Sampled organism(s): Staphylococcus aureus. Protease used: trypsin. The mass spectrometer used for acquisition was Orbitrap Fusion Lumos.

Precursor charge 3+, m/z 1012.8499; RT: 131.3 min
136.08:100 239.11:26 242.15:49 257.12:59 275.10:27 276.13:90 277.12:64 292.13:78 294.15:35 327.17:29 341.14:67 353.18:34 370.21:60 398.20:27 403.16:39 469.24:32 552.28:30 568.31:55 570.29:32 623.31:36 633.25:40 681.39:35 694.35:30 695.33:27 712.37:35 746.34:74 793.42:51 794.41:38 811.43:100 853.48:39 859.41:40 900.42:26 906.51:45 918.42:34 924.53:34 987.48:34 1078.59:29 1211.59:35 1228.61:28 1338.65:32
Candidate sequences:
1. AATPTQAAVIATPDQYELLQQIQQYQF, probability 0.60
Measured neutral mass: 3035.528 Da
Explained peaks:
- 136.08: imm Y
- 811.43: b_9
- 746.34: PDQYEL internal
- 277.12: y_2-NH3
- 370.21: LQQ internal
- 568.31: PTQAAV internal
- 793.42: b_9-H2O
- 906.51: b_10-H2O
- 794.41: b_9-NH3
- 623.31: b_7-H2O
- 712.37: b_8
- 294.15: y_2
- 924.53: b_10
- 469.24: PTQAA internal
- 570.29: b_6
- 694.35: b_8-H2O
- 552.28: b_6-H2O
- 1078.59: b_12-H2O
- 695.33: b_8-NH3